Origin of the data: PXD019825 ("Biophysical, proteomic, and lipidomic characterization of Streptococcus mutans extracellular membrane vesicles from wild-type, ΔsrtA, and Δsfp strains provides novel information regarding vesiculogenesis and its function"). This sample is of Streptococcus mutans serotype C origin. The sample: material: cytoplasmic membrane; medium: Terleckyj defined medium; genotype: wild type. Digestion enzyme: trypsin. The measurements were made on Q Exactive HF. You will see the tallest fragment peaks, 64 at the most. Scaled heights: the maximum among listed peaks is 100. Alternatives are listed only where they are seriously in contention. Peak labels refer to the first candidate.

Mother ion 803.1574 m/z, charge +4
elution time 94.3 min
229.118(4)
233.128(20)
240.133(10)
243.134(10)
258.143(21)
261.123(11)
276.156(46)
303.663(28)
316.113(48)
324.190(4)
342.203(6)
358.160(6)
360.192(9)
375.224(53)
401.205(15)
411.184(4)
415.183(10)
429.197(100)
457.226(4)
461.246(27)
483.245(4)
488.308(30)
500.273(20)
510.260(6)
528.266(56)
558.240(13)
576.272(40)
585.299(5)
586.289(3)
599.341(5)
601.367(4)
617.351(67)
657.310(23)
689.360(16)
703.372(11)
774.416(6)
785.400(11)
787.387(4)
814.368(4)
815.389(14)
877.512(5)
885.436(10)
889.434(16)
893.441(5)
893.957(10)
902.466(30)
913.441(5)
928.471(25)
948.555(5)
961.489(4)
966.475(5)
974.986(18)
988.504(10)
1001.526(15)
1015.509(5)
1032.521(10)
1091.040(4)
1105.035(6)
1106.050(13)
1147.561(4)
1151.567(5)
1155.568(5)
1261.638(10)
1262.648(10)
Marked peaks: 360.192 = y3, 461.246 = y4, 576.272 = y5, 689.360 = y6, 902.466 = y8, 1001.526 = y9, 1261.638 = y11, 913.441 = y16^2, 1262.648 = y22^2, 585.299 = b5, 815.389 = b7, 928.471 = b8, 1015.509 = b9, 893.441 = b16^2, 974.986 = b17^2, 1105.035 = b19^2, 785.400 = y7-H2O, 885.436 = y8-NH3, 1147.561 = y10-NH3, 966.475 = b17-NH3^2, 358.160 = internal DLE, 401.205 = internal IDTA
Top candidate: ARDLETEISKLQQESGYPYVVNIDTANR (confidence 99%)
Modified residues: none | Explained intensity: 28% | Backbone bonds with an ion: 14 of 27 | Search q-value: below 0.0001 | Protein's organism: Streptococcus mutans | Neutral mass: 3208.600 Da